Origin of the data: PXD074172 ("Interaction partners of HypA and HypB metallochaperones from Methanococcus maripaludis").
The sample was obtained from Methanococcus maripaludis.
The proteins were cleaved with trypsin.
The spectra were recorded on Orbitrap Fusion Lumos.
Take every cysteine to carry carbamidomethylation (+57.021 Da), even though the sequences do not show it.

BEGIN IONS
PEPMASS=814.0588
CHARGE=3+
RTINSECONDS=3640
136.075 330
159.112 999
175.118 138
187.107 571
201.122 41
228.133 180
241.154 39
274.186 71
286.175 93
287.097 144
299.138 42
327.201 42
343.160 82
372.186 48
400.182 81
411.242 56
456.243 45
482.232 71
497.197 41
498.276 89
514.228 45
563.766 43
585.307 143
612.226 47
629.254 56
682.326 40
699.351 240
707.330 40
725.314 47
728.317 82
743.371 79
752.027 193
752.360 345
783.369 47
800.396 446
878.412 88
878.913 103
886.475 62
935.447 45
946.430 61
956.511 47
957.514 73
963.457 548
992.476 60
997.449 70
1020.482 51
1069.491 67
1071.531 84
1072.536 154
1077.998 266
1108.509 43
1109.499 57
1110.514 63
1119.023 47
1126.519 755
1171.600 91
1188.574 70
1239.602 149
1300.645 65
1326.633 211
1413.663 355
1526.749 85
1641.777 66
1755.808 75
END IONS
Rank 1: not identified
Measured neutral mass: 2439.155 Da